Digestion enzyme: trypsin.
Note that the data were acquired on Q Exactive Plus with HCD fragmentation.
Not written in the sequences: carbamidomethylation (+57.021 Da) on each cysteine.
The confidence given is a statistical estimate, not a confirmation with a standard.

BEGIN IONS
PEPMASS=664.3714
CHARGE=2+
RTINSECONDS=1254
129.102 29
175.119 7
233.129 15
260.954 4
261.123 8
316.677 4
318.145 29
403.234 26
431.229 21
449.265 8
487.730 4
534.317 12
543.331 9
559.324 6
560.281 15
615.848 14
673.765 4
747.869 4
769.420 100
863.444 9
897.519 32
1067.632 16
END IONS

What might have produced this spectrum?
PYGIKPEPLSAR [high]

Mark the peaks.
y_1 175.119
a_2 233.129
b_2 261.123
b_3 318.145
a_4 403.234
b_4 431.229
y_8++ 449.265
y_10++ 534.317
y_5 543.331
b_5 559.324
y_11++ 615.848
y_7 769.420
y_8 897.519
y_10 1067.632

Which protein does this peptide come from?
Homeobox protein Hox-A9 (HOXA9, P31269), residues 129 to 140.

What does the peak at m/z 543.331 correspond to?
For m/z 543.331, the assignment is y_5: the last 5 residues (PLSAR), charge 1+.

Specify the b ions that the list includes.
b2, b3, b4 and b5.